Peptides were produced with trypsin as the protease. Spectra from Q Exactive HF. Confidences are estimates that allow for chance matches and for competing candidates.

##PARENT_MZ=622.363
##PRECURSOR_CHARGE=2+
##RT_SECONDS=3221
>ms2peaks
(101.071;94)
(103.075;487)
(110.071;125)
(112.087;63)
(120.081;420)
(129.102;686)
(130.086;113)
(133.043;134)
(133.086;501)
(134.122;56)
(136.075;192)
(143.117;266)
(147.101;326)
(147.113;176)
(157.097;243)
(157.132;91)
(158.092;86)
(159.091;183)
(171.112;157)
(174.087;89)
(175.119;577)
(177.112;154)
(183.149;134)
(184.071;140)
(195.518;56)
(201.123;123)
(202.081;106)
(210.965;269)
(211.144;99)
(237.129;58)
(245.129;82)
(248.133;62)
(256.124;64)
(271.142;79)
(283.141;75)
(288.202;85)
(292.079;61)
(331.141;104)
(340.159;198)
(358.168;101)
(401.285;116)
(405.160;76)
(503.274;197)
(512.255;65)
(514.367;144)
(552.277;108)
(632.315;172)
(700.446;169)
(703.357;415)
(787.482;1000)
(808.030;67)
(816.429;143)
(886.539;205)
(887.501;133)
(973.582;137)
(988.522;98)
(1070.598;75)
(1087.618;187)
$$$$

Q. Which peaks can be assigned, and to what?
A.
y1 175.119
y2 288.202
y3 401.285
y4 514.367
y5 700.446
y6 787.482
y7 886.539
y8 973.582
y9 1087.618
b2 157.097
b3 271.142
b4 358.168
y1-NH3 158.092
y9-NH3 1070.598
b4-H2O 340.159
a2 129.102
internal NS-CO 174.087
internal NS-H2O 184.071
internal NS 202.081
immonium R-NH3 112.087
immonium W 159.091

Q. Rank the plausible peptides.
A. GVNSVSWLLIR, 99%

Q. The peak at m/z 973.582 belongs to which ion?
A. m/z 973.582 is due to y8, that is, the last 8 residues (SVSWLLIR), charge 1+.

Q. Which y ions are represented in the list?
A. y1, y2, y3, y4, y5, y6, y7, y8 and y9.

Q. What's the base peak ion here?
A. mz=787.482; ion=y6; description=the last 6 residues (SWLLIR), charge 1+